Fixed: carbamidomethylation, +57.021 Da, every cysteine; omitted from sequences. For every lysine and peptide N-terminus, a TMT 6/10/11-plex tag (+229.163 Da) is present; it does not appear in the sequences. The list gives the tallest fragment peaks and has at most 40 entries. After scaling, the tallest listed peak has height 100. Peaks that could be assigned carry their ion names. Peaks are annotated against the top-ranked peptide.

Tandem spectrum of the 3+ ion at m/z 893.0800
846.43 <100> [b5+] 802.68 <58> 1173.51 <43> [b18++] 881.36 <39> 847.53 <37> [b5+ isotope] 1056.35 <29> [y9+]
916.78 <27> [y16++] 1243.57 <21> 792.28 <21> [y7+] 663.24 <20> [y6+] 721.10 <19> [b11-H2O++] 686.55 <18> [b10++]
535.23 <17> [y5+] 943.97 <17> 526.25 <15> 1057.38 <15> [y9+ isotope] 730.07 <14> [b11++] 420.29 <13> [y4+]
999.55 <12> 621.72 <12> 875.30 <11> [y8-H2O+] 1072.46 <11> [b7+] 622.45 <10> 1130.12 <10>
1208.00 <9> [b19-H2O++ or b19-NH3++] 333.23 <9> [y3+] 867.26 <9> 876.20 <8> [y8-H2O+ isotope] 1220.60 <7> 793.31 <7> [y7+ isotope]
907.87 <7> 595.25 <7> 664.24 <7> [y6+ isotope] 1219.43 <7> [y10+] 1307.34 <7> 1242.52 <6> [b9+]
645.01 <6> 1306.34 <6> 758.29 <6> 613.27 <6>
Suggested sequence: NTQCIPEGLESYYTEQDSSAR [99%]
Modifications: only the fixed ones
Elemental formula: C109[13C]4H174N29[15N]O43S
Theoretical neutral mass: 2676.2176 Da
Error: +0.2 ppm
Backbone bonds with an ion: 11 of 20
Source protein: Neuronal vesicle trafficking-associated protein 1 (Nsg1, Q62092)
Taxon: Mus musculus
Order not fixed by the main ion series: N1-I5, P6-E7, G8-L9, Y13-T14, S19-R21

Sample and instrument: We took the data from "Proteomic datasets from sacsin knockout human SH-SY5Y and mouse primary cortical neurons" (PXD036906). Sample: Mus musculus. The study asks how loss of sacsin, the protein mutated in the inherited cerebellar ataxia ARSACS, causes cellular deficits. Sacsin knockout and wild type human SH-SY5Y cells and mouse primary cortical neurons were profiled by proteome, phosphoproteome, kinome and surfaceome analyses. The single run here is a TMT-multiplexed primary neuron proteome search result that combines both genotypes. Digestion of the proteins employed trypsin. Fragmentation: CID. Expect fragment mass errors of up to 0.5 m/z.